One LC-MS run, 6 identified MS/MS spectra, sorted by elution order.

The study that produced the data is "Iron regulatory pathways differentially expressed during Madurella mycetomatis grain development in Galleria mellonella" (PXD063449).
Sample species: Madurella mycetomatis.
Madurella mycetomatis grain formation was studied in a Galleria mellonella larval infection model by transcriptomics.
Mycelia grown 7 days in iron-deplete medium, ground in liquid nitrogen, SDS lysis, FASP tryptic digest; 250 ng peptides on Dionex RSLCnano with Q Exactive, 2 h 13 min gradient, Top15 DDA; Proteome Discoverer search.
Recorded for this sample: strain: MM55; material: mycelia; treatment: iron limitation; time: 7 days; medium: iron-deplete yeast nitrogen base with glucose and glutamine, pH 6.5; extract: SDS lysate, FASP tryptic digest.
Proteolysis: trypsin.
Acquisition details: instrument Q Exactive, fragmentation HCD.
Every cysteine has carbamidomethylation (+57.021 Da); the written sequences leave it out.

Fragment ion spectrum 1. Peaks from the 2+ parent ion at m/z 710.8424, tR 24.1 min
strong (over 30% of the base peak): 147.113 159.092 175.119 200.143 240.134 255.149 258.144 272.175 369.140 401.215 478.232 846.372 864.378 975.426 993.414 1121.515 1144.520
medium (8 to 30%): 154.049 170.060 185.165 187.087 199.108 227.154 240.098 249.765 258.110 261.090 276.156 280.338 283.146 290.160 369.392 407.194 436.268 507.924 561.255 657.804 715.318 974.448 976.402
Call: WLKEEQEAMEK
Confidence: almost certain
Precursor error: -0.1 ppm
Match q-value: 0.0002
Order not fixed by the main ion series: W1-L2, E5-E7
Assigned peaks: 147.113 y1+; 159.092 imm(W); 240.098 internal EQ-H2O; 258.110 internal EQ; 258.144 y2-H2O+; 261.090 internal ME; 272.175 a2+; 276.156 y2+; 407.194 y3+; 478.232 y4+; 561.255 y9++; 846.372 y7-H2O+; 864.378 y7+; 976.402 y8-NH3+; 993.414 y8+; 1121.515 y9+

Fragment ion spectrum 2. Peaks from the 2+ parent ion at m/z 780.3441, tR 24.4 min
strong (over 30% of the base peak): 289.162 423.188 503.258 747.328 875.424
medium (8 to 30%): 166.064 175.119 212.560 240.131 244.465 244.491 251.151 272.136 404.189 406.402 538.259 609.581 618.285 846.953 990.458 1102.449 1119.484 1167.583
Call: [-17.0265]-QDLTEDKEDVDNR
Confidence: almost certain
Precursor error: -0.7 ppm
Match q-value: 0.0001
Order not fixed by the main ion series: Q1-T4
Assigned peaks: 175.119 y1+; 272.136 y2-NH3+; 289.162 y2+; 404.189 y3+; 423.188 b4-H2O+; 503.258 y4+; 618.285 y5+; 747.328 y6+; 875.424 y7+; 990.458 y8+; 1119.484 y9+

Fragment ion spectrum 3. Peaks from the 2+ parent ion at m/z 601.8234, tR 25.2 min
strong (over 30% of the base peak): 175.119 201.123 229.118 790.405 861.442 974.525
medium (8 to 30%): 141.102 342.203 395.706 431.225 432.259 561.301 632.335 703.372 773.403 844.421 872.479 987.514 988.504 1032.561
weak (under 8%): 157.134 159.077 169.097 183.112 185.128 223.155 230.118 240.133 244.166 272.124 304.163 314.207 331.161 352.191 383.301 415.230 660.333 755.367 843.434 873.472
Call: DLLASAAEKER
Confidence: almost certain
Precursor error: +1.6 ppm
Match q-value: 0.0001
Order not fixed by the main ion series: D1-L2
Assigned peaks: 157.134 internal LA-CO; 159.077 internal AS; 175.119 y1+; 185.128 internal LA; 201.123 a2+; 229.118 b2+; 272.124 internal AAE; 304.163 y2+; 314.207 a3+; 342.203 b3+; 352.191 y6++; 395.706 y7++; 415.230 y3-NH3+; 431.225 y8++; 432.259 y3+; 561.301 y4+; 632.335 y5+; 703.372 y6+; 790.405 y7+; 843.434 y8-H2O+; 844.421 y8-NH3+; 861.442 y8+; 974.525 y9+

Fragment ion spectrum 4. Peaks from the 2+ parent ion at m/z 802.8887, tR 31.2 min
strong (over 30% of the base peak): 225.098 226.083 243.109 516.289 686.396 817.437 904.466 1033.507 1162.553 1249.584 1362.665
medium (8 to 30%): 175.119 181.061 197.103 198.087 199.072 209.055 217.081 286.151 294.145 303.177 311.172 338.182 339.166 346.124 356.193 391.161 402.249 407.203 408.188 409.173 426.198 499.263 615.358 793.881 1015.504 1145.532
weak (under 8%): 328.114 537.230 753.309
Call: QNLSEESMAVNVQR
Confidence: almost certain
Precursor error: +0.3 ppm
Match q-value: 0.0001
Order not fixed by the main ion series: Q1-N2
Assigned peaks: 175.119 y1+; 199.072 internal SE-H2O; 217.081 internal SE; 225.098 b2-H2O+; 226.083 b2-NH3+; 243.109 b2+; 286.151 y2-NH3+; 303.177 y2+; 328.114 internal SEE-H2O; 338.182 b3-H2O+; 339.166 b3-NH3+; 346.124 internal SEE; 356.193 b3+; 402.249 y3+; 426.198 b4-NH3+; 499.263 y4-NH3+; 516.289 y4+; 615.358 y5+; 686.396 y6+; 793.881 precursor-H2O++; 817.437 y7+; 904.466 y8+; 1015.504 y9-H2O+; 1033.507 y9+; 1145.532 y10-NH3+; 1162.553 y10+; 1249.584 y11+; 1362.665 y12+

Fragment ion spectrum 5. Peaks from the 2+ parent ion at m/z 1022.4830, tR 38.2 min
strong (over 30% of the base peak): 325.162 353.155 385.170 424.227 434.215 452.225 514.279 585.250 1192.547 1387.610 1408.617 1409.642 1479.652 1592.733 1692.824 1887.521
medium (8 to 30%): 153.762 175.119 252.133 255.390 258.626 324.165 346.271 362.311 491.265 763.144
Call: GASHVLATDGCEEMVQIAR
Confidence: highly likely
Precursor error: +0.0 ppm
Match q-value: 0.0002
Order not fixed by the main ion series: G1-H4, T8-D9, G10-A18
Assigned peaks: 175.119 y1+; 324.165 internal SHV; 325.162 a4+; 353.155 b4+; 424.227 a5+; 434.215 b5-H2O+; 452.225 b5+; 1192.547 y10+; 1408.617 y12+; 1479.652 y13+; 1592.733 y14+

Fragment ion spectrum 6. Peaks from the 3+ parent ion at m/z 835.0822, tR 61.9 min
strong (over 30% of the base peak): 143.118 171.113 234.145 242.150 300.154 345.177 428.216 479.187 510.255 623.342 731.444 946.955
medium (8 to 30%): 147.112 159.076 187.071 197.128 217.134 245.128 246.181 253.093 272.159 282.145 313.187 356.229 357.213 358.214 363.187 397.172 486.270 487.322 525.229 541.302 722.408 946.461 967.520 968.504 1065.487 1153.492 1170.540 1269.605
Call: DAIQIAPPSDQTGNQGSTVLFESK
Confidence: almost certain
Precursor error: +0.4 ppm
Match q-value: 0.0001
Order not fixed by the main ion series: D1-A2, P7-Q15, G16-T18
Assigned peaks: 147.112 y1+; 159.076 a2+; 187.071 b2+; 234.145 y2+; 272.159 a3+; 282.145 b3-H2O+; 300.154 b3+; 313.187 internal AIQ; 345.177 y3-H2O+; 363.187 y3+; 397.172 internal PPSD; 428.216 b4+; 510.255 y4+; 525.229 internal PPSDQ; 541.302 b5+; 623.342 y5+; 722.408 y6+; 946.461 y18++; 946.955 y18++ 13C; 967.520 y9+